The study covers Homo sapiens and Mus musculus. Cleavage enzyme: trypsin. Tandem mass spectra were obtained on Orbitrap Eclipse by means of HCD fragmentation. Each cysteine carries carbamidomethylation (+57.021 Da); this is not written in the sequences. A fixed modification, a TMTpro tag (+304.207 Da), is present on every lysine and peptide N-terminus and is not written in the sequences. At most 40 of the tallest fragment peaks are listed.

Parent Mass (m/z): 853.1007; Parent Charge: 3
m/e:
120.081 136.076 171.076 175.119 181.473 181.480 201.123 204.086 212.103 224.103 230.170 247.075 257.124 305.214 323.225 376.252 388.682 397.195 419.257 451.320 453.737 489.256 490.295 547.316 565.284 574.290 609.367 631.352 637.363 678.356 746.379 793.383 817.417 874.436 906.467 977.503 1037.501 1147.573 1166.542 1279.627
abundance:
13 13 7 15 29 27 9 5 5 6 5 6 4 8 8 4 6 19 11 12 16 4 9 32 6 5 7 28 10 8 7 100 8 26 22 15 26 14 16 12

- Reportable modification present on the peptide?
  No, there is none to report.

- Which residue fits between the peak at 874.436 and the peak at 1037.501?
  The interval measures 163.065 and matches tyrosine (Y), residue mass 163.063.

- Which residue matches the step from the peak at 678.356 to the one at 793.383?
  The distance between the peaks is 115.027, which fits the residue mass of aspartate (D), 115.027.

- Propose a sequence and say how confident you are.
  1. NQMDIATSLLEYGADANAVTR, probability 99%

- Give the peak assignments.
  136.08 immonium Y, 175.12 y1+, 201.12 SL internal, 247.08 MD internal, 257.12 ANA internal, 305.21 whole tag, 419.26 b1+, 547.32 b2+, 631.35 y6+, 678.36 b3+, 746.38 y7+, 793.38 b4+, 817.42 y8+, 874.44 y9+, 906.47 b5+, 977.50 b6+, 1037.50 y10+, 1147.57 b8-H2O+, 1166.54 y11+, 1279.63 y12+

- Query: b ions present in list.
  b1, b2, b3, b4, b5 and b6.